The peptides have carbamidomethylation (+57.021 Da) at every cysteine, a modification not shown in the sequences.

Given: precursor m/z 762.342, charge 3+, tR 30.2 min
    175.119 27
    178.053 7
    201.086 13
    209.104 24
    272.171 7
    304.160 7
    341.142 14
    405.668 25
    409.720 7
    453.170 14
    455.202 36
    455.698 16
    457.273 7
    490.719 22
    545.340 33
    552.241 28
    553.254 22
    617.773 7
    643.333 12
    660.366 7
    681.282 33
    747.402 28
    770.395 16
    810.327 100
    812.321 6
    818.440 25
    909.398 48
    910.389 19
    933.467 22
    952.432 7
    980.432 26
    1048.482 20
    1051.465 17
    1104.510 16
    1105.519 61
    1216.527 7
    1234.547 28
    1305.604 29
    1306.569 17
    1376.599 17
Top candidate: HADEVEEVAAEGN[Deamidated]DASDLKER, probability 98%
Intensity explained: 85% | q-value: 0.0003 | Organism: Frankia alni | Neutral mass: 2284.004 Da | Stretches of unproven order: H1-A2, D3-E4, L18-K19
What each peak is:
    175.119 27 [y1]
    178.053 7 [none]
    201.086 13 [internal AE]
    209.104 24 [b2]
    272.171 7 [none]
    304.160 7 [y2]
    341.142 14 [b6^2]
    405.668 25 [b7^2]
    409.720 7 [y7^2]
    453.170 14 [b4]
    455.202 36 [b8^2]
    455.698 16 [none]
    457.273 7 [none]
    490.719 22 [b9^2]
    545.340 33 [y4]
    552.241 28 [b5]
    553.254 22 [y10^2]
    617.773 7 [y11^2]
    643.333 12 [y5-NH3]
    660.366 7 [y5]
    681.282 33 [b6]
    747.402 28 [y6]
    770.395 16 [none]
    810.327 100 [b7]
    812.321 6 [none]
    818.440 25 [y7]
    909.398 48 [b8]
    910.389 19 [none]
    933.467 22 [y8]
    952.432 7 [a9]
    980.432 26 [b9]
    1048.482 20 [y9]
    1051.465 17 [b10]
    1104.510 16 [none]
    1105.519 61 [y10]
    1216.527 7 [y11-H2O]
    1234.547 28 [y11]
    1305.604 29 [y12]
    1306.569 17 [none]
    1376.599 17 [none]

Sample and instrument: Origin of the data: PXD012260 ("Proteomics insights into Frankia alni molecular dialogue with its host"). The sample analysed here came from Frankia alni ACN14a. Conditions of this sample: strain: ACN14a. Proteolysis was carried out with trypsin. MS used: Q Exactive.